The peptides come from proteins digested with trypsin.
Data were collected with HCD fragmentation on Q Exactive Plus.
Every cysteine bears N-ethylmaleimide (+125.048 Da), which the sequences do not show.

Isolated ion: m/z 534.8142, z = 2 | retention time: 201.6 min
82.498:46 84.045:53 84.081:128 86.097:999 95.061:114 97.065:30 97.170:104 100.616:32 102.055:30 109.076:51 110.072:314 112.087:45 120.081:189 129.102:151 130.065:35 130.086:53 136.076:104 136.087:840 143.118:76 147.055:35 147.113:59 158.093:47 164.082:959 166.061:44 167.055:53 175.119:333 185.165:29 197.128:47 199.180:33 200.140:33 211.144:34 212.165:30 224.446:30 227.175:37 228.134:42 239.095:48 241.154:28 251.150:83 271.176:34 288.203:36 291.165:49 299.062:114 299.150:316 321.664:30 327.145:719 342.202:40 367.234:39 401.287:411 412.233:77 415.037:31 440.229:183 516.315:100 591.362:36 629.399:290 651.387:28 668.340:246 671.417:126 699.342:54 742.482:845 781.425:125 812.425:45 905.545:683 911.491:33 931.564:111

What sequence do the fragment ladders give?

The precursor m/z of 534.8142 at charge 2+ translates to a neutral mass of 1067.614 Da.

y-ion ladder, read starting at the C-terminus, from H2O plus a proton (19.018):
y1 175.119: +156.101 = R
y2 288.203: +113.084 = L/I
y3 401.287: +113.084 = L/I
y4 516.315: +115.028 = D
y5 629.399: +113.084 = L/I
y6 742.482: +113.083 = L/I
y7 905.545: +163.063 = Y
Last y ion to whole peptide (MH+): 163.08 = perhaps Y

b series read N-terminus first; origin at a proton (1.007):
b1 164.082: +163.075 = perhaps Y
b2 327.145: +163.063 = Y
b3 440.229: +113.084 = L/I
b5 668.340: +228.111 = a gap that fits D + L/I, or E + V, or M + P (order open)
b6 781.425: +113.085 = L/I
From the final b ion to the whole peptide (MH+ minus water): 269.19 = a gap that fits L/I + R (order open)

Sequence with mass gaps: [gap 163.075]YLLDLLR. Each L may be isoleucine.

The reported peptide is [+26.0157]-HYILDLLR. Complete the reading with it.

163.075 Da is [+26.0157]-H, whose residues add up to 163.075.
The whole peptide comes to 1067.613 Da, against 1067.614 measured.

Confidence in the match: 85%
Ion assignments: 86.097 is Imm-L/I, 164.082 is b1, 742.482 is y6, 136.087 is a1, 327.145 is b2, 905.545 is y7, 401.287 is y3, 175.119 is y1, 299.150 is a2, 110.072 is Imm-H, 629.399 is y5, 668.340 is b5, 440.229 is b3, 781.425 is b6, 136.076 is Imm-Y, 516.315 is y4, 412.233 is a3, 158.093 is y1-NH3, 112.087 is Imm-R-NH3, 342.202 is int(ILD), 227.175 is int(IL), 288.203 is y2, 271.176 is y2-NH3, 199.180 is int(IL-CO)